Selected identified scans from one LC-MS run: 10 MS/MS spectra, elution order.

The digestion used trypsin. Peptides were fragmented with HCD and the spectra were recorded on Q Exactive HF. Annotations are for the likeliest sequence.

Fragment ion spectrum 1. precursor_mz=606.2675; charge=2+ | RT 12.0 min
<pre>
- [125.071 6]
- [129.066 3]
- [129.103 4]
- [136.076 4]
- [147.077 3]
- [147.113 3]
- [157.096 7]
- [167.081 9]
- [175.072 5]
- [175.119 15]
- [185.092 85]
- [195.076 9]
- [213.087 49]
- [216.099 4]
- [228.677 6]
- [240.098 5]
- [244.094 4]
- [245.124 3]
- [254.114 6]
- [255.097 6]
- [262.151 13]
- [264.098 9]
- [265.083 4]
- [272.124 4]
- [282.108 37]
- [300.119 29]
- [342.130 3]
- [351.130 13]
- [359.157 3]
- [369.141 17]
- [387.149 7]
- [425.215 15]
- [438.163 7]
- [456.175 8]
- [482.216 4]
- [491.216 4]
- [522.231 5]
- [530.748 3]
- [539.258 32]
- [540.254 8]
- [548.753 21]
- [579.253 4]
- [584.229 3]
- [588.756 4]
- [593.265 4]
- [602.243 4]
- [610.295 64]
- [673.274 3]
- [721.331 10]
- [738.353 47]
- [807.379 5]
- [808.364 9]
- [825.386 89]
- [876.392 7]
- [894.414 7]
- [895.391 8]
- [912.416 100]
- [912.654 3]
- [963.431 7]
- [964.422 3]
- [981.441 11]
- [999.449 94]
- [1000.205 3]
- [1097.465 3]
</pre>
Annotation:
175.12 y1
262.15 y2
425.22 y3
539.26 y4
610.30 y5
738.35 y6
825.39 y7
912.42 y8
999.45 y9
548.75 y10^2
213.09 b2
300.12 b3
387.15 b4
602.24 b6
673.27 b7
245.12 y2-17
522.23 y4-17
593.27 y5-17
721.33 y6-17
807.38 y7-18
808.36 y7-17
894.41 y8-18
895.39 y8-17
981.44 y9-18
195.08 b2-18
282.11 b3-18
369.14 b4-18
456.18 b5-18
584.23 b6-18
185.09 a2
272.12 a3
359.16 a4
147.08 int(SS-28)
175.07 int(SS)
216.10 int(SQ)
136.08 imm. Y
Top hit: DPSSSQANYSR, 0.99
Molecular formula: C48H74N16O21; Calculated monoisotopic mass: 1210.5214 Da; Precursor mass error: -0.8 ppm; Order not shown by the fragments: none

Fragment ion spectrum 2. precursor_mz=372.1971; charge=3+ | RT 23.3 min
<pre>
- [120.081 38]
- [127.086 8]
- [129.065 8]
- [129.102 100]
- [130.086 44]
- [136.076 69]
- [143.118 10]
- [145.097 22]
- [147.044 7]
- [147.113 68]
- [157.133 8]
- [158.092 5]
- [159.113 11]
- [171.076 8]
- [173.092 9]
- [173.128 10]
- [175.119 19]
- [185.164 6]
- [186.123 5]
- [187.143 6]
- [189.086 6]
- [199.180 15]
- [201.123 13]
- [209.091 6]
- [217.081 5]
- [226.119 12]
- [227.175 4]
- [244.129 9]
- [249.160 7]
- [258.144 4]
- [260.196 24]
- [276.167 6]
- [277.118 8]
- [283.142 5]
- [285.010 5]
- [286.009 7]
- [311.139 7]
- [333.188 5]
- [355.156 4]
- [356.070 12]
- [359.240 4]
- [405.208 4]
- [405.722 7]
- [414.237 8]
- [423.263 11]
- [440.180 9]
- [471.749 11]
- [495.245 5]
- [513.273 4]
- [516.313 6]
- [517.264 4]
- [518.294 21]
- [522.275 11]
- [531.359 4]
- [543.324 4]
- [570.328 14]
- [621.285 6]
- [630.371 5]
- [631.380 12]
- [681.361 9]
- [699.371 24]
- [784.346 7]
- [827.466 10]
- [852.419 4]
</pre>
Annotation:
147.11 y1
260.20 y2
423.26 y3
570.33 y4
699.37 y5
827.47 y6
414.24 y6^2
471.75 y7^2
522.28 y8^2
173.09 b2
129.10 y1-18
130.09 y1-17
681.36 y5-18
405.72 y6-17^2
513.27 y8-18^2
145.10 a2
189.09 int(TD-28)
217.08 int(TD)
244.13 int(DK)
258.14 int(KE)
277.12 int(EF)
283.14 int(FY-28)
311.14 int(FY)
440.18 int(EFY)
120.08 imm. F
136.08 imm. Y
Top hit: ATDKEFYIK, 0.99
Molecular formula: C52H79N11O16; Calculated monoisotopic mass: 1113.5706 Da; Precursor mass error: -1.0 ppm; Order not shown by the fragments: none

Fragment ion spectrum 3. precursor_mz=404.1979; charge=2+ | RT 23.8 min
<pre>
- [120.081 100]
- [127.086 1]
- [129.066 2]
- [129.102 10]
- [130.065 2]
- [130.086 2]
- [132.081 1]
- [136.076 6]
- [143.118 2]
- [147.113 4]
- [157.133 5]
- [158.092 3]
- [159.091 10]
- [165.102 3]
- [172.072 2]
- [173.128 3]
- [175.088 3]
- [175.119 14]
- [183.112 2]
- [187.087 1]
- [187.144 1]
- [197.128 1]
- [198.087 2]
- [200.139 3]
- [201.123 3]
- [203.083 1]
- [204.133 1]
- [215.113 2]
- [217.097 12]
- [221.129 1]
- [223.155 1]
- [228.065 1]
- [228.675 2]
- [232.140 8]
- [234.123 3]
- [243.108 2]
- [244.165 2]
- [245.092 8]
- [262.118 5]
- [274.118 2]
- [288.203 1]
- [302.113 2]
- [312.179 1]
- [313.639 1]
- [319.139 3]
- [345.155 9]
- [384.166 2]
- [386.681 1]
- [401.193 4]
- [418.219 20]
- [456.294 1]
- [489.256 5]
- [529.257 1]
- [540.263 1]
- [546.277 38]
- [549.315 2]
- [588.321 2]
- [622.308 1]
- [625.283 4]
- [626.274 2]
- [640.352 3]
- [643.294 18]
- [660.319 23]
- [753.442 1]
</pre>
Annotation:
175.12 y1
232.14 y2
418.22 y3
489.26 y4
546.28 y5
660.32 y6
262.12 b2
319.14 b3
158.09 y1-17
215.11 y2-17
401.19 y3-17
643.29 y6-17
245.09 b2-17
302.11 b3-17
234.12 a2
129.07 int(GA)
172.07 int(NG)
243.11 int(NGA)
120.08 imm. F
159.09 imm. W
Top hit: FNGAWGR, 0.99
Molecular formula: C37H50N12O9; Calculated monoisotopic mass: 806.3824 Da; Precursor mass error: -1.4 ppm; Order not shown by the fragments: none

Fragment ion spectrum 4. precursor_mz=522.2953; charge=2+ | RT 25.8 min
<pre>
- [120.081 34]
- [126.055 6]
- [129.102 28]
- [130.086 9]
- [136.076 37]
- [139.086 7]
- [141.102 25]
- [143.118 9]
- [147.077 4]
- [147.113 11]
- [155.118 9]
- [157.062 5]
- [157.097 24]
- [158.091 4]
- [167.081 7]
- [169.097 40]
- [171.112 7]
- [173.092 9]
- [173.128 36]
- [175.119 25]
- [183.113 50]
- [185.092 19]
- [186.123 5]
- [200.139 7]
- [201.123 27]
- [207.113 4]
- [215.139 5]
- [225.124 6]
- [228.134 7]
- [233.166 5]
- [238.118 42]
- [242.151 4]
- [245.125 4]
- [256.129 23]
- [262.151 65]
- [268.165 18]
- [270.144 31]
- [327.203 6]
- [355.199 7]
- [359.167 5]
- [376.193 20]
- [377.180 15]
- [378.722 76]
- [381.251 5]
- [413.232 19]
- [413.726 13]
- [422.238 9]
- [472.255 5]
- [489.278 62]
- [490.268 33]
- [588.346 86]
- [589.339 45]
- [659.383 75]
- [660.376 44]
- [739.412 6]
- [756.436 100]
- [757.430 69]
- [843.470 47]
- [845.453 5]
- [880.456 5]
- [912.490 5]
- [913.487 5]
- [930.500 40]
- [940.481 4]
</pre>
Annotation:
175.12 y1
262.15 y2
376.19 y3
489.28 y4
588.35 y5
659.38 y6
756.44 y7
378.72 y7^2
843.47 y8
422.24 y8^2
930.50 y9
201.12 b2
158.09 y1-17
245.13 y2-17
359.17 y3-17
472.26 y4-17
739.41 y7-17
413.23 y8-18^2
413.73 y8-17^2
912.49 y9-18
183.11 b2-18
270.14 b3-18
173.13 a2
141.10 int(PA-28)
143.12 int(AV-28)
157.10 int(SP-28)
167.08 int(SP-18)
169.10 int(PA)
171.11 int(AV)
185.09 int(SP)
200.14 int(LN-28)
228.13 int(LN)
238.12 int(SPA-18)
256.13 int(SPA)
268.17 int(PAV)
327.20 int(VLN)
355.20 int(SPAV)
381.25 int(PAVL)
913.49 y9-18+i
Top hit: LSSPAVLNSR, 0.99
Molecular formula: C44H78N14O15; Calculated monoisotopic mass: 1042.5771 Da; Precursor mass error: -1.0 ppm; Order not shown by the fragments: none

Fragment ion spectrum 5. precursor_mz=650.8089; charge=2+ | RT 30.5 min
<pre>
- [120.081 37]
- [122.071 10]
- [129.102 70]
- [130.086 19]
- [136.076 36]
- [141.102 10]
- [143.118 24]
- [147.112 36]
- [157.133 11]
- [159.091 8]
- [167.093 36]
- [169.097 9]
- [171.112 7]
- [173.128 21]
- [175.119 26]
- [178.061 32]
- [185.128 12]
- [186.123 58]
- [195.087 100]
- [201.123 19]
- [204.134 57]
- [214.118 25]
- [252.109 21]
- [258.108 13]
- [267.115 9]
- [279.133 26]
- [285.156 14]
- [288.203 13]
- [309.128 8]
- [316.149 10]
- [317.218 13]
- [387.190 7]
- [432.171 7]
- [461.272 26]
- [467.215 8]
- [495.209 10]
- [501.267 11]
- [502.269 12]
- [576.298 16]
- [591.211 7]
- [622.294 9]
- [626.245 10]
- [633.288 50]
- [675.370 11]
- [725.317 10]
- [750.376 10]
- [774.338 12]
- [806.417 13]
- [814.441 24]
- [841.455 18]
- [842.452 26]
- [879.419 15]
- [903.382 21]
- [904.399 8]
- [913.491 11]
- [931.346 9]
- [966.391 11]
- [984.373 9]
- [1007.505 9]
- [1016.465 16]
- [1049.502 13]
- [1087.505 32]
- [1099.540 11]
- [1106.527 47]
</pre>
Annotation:
147.11 y1
204.13 y2
317.22 y3
461.27 y5
576.30 y6
675.37 y7
1049.50 y10
1106.53 y11
622.29 y12^2
195.09 b2
252.11 b3
309.13 b4
495.21 b5
626.25 b6
725.32 b7
129.10 y1-18
130.09 y1-17
186.12 y2-18
966.39 b10-18
167.09 a2
467.22 a5
432.17 int(GGWM)
159.09 imm. W
Top hit: GHGGWMVDGSIGK, 0.99
Molecular formula: C56H85N17O17S; Calculated monoisotopic mass: 1299.6030 Da; Precursor mass error: +0.2 ppm; Order not shown by the fragments: G9-S10

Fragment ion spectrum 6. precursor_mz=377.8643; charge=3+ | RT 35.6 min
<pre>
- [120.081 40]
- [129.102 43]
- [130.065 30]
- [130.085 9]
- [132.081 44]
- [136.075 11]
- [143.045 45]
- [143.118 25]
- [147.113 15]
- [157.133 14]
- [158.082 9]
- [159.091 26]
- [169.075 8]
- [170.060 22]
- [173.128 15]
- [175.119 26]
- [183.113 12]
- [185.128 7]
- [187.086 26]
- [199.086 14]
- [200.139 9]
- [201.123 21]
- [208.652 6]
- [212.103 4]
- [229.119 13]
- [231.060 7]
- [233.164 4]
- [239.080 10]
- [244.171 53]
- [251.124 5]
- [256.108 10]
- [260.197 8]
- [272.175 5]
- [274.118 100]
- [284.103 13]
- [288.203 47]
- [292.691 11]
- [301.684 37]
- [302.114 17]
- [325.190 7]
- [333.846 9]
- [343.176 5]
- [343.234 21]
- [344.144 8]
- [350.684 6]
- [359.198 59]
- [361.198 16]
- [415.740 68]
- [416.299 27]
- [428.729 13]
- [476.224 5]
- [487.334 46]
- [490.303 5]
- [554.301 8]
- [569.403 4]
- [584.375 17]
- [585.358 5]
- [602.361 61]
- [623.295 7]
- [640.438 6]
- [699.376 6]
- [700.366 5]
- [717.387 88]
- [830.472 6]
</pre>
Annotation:
175.12 y1
288.20 y2
416.30 y3
208.65 y3^2
487.33 y4
244.17 y4^2
602.36 y5
301.68 y5^2
717.39 y6
359.20 y6^2
830.47 y7
415.74 y7^2
302.11 b2
200.14 y3-17^2
699.38 y6-18
700.37 y6-17
350.68 y6-17^2
284.10 b2-18
274.12 a2
201.12 int(LD-28)
229.12 int(LD)
231.06 int(DD)
344.14 int(LDD)
159.09 imm. W
Top hit: DWLDDAKLR, 0.99
Molecular formula: C50H78N14O16; Calculated monoisotopic mass: 1130.5720 Da; Precursor mass error: -0.8 ppm; Order not shown by the fragments: D1-W2

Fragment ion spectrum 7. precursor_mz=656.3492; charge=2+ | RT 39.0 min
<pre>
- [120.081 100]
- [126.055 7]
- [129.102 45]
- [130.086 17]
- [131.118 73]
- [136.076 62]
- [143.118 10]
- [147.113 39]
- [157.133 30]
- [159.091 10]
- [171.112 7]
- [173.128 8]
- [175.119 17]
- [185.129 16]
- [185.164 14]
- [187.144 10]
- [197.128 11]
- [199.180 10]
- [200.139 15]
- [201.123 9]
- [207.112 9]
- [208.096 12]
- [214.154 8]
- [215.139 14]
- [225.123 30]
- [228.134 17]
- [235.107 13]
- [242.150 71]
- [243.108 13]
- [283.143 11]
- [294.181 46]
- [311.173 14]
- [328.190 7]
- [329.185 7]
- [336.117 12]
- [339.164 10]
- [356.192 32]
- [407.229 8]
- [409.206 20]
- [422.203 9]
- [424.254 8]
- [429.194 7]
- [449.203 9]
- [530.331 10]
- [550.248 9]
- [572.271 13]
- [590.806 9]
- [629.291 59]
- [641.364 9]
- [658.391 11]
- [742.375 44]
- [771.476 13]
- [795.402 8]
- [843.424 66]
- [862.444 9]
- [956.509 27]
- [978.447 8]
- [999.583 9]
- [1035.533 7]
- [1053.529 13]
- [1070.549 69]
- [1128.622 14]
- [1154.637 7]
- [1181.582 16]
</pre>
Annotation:
147.11 y1
294.18 y2
409.21 y3
572.27 y4
629.29 y5
742.38 y6
843.42 y7
956.51 y8
1070.55 y9
242.15 b2
356.19 b3
129.10 y1-18
130.09 y1-17
1053.53 y9-17
1181.58 y10-17
590.81 y10-18^2
225.12 b2-17
339.16 b3-17
214.15 a2
143.12 int(LG-28)
171.11 int(LG)
187.14 int(LT-28)
197.13 int(LT-18)
200.14 int(NL-28)
215.14 int(LT)
228.13 int(NL)
243.11 int(QN)
336.12 int(GYD)
449.20 int(LGYD)
120.08 imm. F
136.08 imm. Y
Top hit: LQNLTLGYDFK, 0.99
Molecular formula: C61H94N14O18; Calculated monoisotopic mass: 1310.6871 Da; Precursor mass error: -2.4 ppm; Order not shown by the fragments: L1-Q2

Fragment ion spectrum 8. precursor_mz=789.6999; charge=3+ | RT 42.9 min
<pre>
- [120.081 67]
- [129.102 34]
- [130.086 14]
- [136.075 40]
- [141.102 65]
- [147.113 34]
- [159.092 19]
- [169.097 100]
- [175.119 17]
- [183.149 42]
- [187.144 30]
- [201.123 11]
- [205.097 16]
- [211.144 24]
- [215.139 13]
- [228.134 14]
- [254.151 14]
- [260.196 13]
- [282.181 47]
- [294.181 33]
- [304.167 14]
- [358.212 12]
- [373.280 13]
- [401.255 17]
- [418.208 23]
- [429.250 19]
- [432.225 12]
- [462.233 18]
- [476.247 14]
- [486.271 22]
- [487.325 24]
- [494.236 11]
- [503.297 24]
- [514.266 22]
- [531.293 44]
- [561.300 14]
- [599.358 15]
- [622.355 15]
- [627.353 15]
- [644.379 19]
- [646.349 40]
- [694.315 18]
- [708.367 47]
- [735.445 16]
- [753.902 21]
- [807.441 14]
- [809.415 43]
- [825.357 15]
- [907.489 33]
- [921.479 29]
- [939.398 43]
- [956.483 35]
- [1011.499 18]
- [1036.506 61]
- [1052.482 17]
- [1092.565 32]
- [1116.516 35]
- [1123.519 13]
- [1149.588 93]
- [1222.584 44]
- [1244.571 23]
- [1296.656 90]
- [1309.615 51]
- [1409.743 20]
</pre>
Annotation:
175.12 y1
476.25 y4
646.35 y6
809.42 y7
956.48 y8
1116.52 y9
1244.57 y10
494.24 b5
694.32 b7
825.36 b8
939.40 b9
1052.48 b10
1123.52 b11
120.08 imm. F
136.08 imm. Y
Top hit: ADVHAAEMNLAQC(+57.02)FYGIETAR, 0.99
Molecular formula: C101H155N29O33S2; Calculated monoisotopic mass: 2366.0784 Da; Precursor mass error: -0.2 ppm; Order not shown by the fragments: A1-A5, A6-E7, G16-I17, E18-A20

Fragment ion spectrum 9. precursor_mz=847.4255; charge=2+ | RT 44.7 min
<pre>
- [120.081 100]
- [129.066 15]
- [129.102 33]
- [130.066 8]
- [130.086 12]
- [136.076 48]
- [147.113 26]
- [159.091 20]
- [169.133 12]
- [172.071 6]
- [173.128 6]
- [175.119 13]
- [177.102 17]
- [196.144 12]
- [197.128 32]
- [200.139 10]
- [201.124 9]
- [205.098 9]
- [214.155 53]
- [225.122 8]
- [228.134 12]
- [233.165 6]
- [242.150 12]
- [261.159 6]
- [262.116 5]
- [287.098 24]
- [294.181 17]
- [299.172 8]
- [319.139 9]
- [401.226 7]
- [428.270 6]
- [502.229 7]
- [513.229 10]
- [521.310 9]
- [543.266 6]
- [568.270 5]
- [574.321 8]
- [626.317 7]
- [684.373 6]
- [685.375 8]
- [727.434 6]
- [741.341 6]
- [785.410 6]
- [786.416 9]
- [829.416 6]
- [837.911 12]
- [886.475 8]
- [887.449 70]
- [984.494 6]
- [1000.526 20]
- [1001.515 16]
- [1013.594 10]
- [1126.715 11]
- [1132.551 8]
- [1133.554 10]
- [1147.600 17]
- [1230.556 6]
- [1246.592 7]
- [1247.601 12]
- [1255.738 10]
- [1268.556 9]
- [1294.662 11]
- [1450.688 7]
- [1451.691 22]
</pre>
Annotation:
147.11 y1
574.32 y5
887.45 y8
1000.53 y9
1147.60 y10
1294.66 y11
172.07 b2
287.10 b3
129.10 y1-18
130.09 y1-17
513.23 int(PTDAQ)
521.31 int(LFFI)
626.32 int(PTDAQI)
120.08 imm. F
Top hit: GNDLFFIPTDAQIDK, 0.99
Molecular formula: C77H116N18O25; Calculated monoisotopic mass: 1692.8359 Da; Precursor mass error: +0.3 ppm; Order not shown by the fragments: G1-N2, P8-D10, A11-D14

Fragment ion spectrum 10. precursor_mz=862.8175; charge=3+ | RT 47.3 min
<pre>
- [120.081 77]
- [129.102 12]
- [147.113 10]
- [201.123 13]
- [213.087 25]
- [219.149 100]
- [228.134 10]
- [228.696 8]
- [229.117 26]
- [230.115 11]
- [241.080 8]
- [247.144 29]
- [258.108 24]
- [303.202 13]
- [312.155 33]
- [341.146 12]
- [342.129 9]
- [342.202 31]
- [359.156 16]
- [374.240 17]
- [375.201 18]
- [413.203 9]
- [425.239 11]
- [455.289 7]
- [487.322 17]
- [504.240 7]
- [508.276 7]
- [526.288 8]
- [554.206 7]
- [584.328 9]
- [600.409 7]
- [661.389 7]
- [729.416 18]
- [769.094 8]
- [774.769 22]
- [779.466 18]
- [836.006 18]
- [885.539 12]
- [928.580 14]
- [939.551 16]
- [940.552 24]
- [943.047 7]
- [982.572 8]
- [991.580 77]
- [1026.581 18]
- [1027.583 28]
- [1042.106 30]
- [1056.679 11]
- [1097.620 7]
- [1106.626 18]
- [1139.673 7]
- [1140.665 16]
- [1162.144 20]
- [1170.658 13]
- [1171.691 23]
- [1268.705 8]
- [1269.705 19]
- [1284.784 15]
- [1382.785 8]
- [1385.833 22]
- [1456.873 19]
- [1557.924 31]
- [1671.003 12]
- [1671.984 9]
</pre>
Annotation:
147.11 y1
303.20 y3
374.24 y4
487.32 y5
600.41 y6
928.58 y9
1056.68 y10
1171.69 y11
1284.78 y12
1385.83 y13
1456.87 y14
1557.92 y15
779.47 y15^2
1671.00 y16
836.01 y16^2
885.54 y17^2
943.05 y18^2
991.58 y19^2
1042.11 y20^2
1106.63 y21^2
1170.66 y22^2
247.14 b2
375.20 b3
504.24 b4
129.10 y1-18
982.57 y19-18^2
1097.62 y21-18^2
1162.14 b22-18^2
219.15 a2
201.12 int(LD-28)
213.09 int(PD)
228.13 int(VQ)
229.12 int(LD)
230.12 int(QE-28)
258.11 int(QE)
312.16 int(PDV)
341.15 int(QET-18)
359.16 int(QET)
413.20 int(TPDV)
425.24 int(PDVI)
526.29 int(PDVIT)
120.08 imm. F
Top hit: FVQETPDVITATLDKTNLILAGVK, 0.99
Molecular formula: C117H196N28O37; Calculated monoisotopic mass: 2585.4316 Da; Precursor mass error: -0.4 ppm; Order not shown by the fragments: F1-V2, T16-L18, G22-V23